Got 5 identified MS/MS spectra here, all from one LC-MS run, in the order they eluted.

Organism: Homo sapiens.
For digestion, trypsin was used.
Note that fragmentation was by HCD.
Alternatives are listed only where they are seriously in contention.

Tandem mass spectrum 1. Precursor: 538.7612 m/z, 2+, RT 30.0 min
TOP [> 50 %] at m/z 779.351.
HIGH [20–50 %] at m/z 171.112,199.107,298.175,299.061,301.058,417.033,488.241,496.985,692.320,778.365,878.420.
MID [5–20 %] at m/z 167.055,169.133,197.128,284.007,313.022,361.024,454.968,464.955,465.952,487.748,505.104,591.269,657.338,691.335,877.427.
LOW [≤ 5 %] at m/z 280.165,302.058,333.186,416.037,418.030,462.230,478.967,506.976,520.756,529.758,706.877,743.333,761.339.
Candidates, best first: {"TPVSTEQ(+0.98)ASR": "confident"}
Error: -6.2 ppm
Explained intensity: 50%
Protein: Interleukin-1 receptor type 1 (IL1R1, P14778)
Protein positions: 64-73
Precursor neutral mass: 1075.508 Da
What each peak is: 333.186 -> y3+, 462.230 -> y4+, 591.269 -> y5+, 692.320 -> y6+, 779.351 -> y7+, 878.420 -> y8+, 488.241 -> y9++, 199.107 -> b2+, 298.175 -> b3+, 761.339 -> y7-H2O+, 280.165 -> b3-H2O+, 171.112 -> a2+, 529.758 -> precursor-H2O++, 169.133 -> int. PV-CO, 197.128 -> int. PV

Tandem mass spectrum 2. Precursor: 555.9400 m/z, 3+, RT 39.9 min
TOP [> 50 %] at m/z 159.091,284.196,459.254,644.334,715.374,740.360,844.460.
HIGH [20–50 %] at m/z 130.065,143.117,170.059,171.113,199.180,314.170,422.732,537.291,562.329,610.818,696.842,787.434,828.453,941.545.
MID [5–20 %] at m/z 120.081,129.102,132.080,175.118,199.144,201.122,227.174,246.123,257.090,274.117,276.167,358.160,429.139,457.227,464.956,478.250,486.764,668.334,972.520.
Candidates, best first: {"WSGDFTQGPQSAKTR": "probable"}
Error: +4.5 ppm
Explained intensity: 44%
Protein: Interleukin-1 receptor type 1 (IL1R1, P14778)
Protein positions: 515-529
Precursor neutral mass: 1664.798 Da
What each peak is: 175.118 -> y1+, 276.167 -> y2+, 562.329 -> y5+, 787.434 -> y7+, 844.460 -> y8+, 422.732 -> y8++, 972.520 -> y9+, 486.764 -> y9++, 537.291 -> y10++, 610.818 -> y11++, 668.334 -> y12++, 696.842 -> y13++, 740.360 -> y14++, 274.117 -> b2+, 478.250 -> y9-NH3++, 246.123 -> a2+, 120.081 -> immonium F, 159.091 -> immonium W

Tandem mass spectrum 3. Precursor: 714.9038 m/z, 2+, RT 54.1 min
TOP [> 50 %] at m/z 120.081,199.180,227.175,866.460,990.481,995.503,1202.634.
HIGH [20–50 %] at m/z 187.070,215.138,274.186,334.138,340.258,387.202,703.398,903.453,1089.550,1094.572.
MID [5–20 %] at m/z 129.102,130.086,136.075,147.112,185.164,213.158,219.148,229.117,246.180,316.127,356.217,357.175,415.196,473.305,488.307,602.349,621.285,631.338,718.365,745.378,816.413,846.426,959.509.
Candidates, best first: {"IILVSSANEIDVR": "confident"}
Error: -3.7 ppm
Explained intensity: 51%
Protein: Interleukin-1 receptor type 1 (IL1R1, P14778)
Protein positions: 30-42
Precursor neutral mass: 1427.793 Da
What each peak is: 274.186 -> y2+, 631.338 -> y5+, 745.378 -> y6+, 816.413 -> y7+, 903.453 -> y8+, 990.481 -> y9+, 1089.550 -> y10+, 1202.634 -> y11+, 227.175 -> b2+, 340.258 -> b3+, 199.180 -> a2+, 185.164 -> int. LV-CO, 213.158 -> int. LV, 229.117 -> int. ID, 357.175 -> int. NEI

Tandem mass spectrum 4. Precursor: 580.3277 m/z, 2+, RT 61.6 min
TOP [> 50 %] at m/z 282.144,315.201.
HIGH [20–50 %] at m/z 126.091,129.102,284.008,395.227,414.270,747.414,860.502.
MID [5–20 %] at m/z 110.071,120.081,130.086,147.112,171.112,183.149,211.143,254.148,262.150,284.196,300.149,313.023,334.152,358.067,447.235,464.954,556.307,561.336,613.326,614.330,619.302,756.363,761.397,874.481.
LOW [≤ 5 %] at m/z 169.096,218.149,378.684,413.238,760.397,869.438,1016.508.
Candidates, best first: {"(+42.01)-EKLWFVPAK": "confident"}
Error: -2.5 ppm
Explained intensity: 59%
Protein: Interleukin-1 receptor type 1 (IL1R1, P14778)
Protein positions: 79-87
Precursor neutral mass: 1158.641 Da
What each peak is: 147.112 -> y1+, 218.149 -> y2+, 315.201 -> y3+, 414.270 -> y4+, 561.336 -> y5+, 747.414 -> y6+, 860.502 -> y7+, 413.238 -> b3+, 129.102 -> y1-H2O+, 130.086 -> y1-NH3+, 282.144 -> b2-H2O+, 395.227 -> b3-H2O+, 169.096 -> int. PA, 334.152 -> int. WF, 447.235 -> int. LWF, 120.081 -> immonium F

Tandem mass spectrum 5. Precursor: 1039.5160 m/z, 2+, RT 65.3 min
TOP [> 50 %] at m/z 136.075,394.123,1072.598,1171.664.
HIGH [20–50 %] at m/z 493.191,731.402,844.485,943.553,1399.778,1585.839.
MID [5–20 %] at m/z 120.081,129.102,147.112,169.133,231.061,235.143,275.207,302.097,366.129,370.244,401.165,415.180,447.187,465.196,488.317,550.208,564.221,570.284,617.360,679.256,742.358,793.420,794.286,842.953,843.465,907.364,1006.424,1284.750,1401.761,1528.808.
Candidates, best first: {"DDYVGEDIVEVINENVKK": "confident"}
Error: -2.0 ppm
Explained intensity: 91%
Protein: Interleukin-1 receptor type 1 (IL1R1, P14778)
Protein positions: 429-446
Precursor neutral mass: 2077.017 Da
What each peak is: 147.112 -> y1+, 275.207 -> y2+, 488.317 -> y4+, 617.360 -> y5+, 731.402 -> y6+, 844.485 -> y7+, 943.553 -> y8+, 1072.598 -> y9+, 1171.664 -> y10+, 1284.750 -> y11+, 1399.778 -> y12+, 1528.808 -> y13+, 1585.839 -> y14+, 793.420 -> y14++, 842.953 -> y15++, 231.061 -> b2+, 394.123 -> b3+, 493.191 -> b4+, 550.208 -> b5+, 679.256 -> b6+, 794.286 -> b7+, 907.364 -> b8+, 1006.424 -> b9+, 129.102 -> y1-H2O+, 366.129 -> a3+, 465.196 -> a4+, 302.097 -> int. GED, 401.165 -> int. VGED, 415.180 -> int. GEDI, 136.075 -> immonium Y